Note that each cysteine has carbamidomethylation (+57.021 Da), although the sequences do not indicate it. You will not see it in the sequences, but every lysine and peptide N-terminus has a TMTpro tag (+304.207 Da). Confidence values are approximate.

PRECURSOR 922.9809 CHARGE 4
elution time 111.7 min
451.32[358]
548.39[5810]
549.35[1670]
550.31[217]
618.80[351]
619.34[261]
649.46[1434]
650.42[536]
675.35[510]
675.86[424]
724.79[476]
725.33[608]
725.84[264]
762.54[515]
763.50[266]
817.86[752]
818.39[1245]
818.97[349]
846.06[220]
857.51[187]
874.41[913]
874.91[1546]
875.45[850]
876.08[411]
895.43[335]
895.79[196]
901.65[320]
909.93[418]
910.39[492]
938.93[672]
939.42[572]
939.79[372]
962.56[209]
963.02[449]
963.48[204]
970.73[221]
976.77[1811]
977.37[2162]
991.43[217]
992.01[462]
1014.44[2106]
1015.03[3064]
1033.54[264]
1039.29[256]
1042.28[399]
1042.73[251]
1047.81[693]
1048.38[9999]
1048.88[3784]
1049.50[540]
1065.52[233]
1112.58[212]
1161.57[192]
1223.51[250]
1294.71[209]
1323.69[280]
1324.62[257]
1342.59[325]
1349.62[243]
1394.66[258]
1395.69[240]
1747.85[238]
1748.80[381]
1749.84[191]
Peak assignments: {"451.32": "y1", "548.39": "y2", "649.46": "y3", "650.42": "y3 iso1", "762.54": "y4", "763.50": "y4 iso1", "818.39": "b5-H2O", "874.91": "b14(2+)", "909.93": "b15(2+)", "962.56": "y15-H2O(2+)", "970.73": "y6-H2O", "991.43": "b16(2+)", "1294.71": "b22(2+)", "1349.62": "b10", "1747.85": "b14"}
Rank 1: EDDGDLTDALVDAIAYM[Oxidation]EEGGSILLLTPK
Estimated confidence: 90%
Modified residues: oxidation on M17; Elemental formula: C149[13C]14H264N32[15N]4O57S; Precursor mass error: +0.2 ppm; Intensity explained: 25%; From protein: DUF3052 domain-containing protein (KY5_2446c, A0A291Q7R5); Protein positions: 67-95; Order not fixed by the main ion series: E1-L10, V11-I14, M17-S22

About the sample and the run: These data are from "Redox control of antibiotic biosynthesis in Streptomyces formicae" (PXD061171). The analysed material came from Streptomyces formicae. Sample details: material: whole-cell biomass; medium: SFM agar; time: 5 days growth. The peptides result from digestion with trypsin. Fragmentation was carried out by CID, with Orbitrap Eclipse as the instrument. MS2 resolution: low (0.5 m/z tolerance).